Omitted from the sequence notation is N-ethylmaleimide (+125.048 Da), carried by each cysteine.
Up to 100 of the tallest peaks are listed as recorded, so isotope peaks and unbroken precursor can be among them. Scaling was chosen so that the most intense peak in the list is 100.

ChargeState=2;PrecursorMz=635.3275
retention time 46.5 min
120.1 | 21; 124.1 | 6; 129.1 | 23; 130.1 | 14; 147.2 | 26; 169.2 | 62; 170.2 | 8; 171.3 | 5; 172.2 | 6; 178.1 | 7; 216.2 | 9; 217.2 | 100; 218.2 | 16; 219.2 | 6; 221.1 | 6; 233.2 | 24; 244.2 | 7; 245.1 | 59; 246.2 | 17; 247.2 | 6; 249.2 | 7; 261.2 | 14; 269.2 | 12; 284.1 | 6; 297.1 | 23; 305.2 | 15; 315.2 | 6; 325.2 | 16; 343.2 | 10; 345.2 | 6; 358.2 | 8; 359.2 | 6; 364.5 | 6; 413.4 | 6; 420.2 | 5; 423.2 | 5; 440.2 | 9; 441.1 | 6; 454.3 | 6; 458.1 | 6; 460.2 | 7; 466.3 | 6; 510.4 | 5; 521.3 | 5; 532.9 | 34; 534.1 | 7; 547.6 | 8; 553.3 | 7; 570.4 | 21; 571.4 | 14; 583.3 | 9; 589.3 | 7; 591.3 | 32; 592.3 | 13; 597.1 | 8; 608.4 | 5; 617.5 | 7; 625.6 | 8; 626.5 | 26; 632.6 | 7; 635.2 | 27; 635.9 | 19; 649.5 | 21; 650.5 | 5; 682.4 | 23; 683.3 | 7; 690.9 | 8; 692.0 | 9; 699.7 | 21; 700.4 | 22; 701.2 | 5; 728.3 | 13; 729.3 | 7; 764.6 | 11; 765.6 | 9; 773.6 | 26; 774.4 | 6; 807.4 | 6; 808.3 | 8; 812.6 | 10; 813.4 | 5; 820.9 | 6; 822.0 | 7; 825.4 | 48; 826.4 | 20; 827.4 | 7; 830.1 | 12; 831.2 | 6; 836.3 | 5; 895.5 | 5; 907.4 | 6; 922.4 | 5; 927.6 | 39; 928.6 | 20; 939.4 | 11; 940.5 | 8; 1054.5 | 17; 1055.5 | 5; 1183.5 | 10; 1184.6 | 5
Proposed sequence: [Acetyl]-YHDIEPGAVVK
Certainty: high, 90%
Mods: acetylation on the N-terminus
Intensity explained: 24%
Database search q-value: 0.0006
Source protein: Protein RRP5 homolog (PDCD11, Q14690)
Location: 447-457
Species: Homo sapiens
Precursor neutral mass: 1268.640 Da
Order taken from the database: I4-E5, P6-A8
Assigned peaks:
129.1	y1-H2O+
147.2	y1+
178.1	a1+
315.2	a2+
325.2	b2-H2O+
343.2	b2+
345.2	y3+
440.2	b3-H2O+
458.1	b3+
532.9	y10++
553.3	b4-H2O+
570.4	y6+
626.5	p-H2O++
682.4	b5-H2O+ or y7-NH3+
700.4	b5+
701.2	b5+ isotope
812.6	y8+
813.4	y8+ isotope
836.3	b7-H2O+
907.4	b8-H2O+
927.6	y9+
928.6	y9+ isotope

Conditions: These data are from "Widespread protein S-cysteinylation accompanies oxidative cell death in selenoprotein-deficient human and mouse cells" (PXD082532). The study covers Homo sapiens and Mus musculus. The study asks whether disrupting selenocysteine metabolism upstream of GPX4 drives oxidative cell death, measuring protein S-cysteinylation. PSTK-knockout human HT-1080 cells and Txnrd1-knockout mouse Pfa1 cells were treated with or without buthionine sulfoximine to deplete glutathione, in the presence of liproxstatin-1, and cysteinylated, NEM-capped and unmodified cysteines were quantified in the same run. Enzyme used for proteolysis: trypsin. Data were collected with HCD fragmentation on Orbitrap Fusion Lumos. Low-resolution MS/MS; allow 0.5 m/z on fragment masses.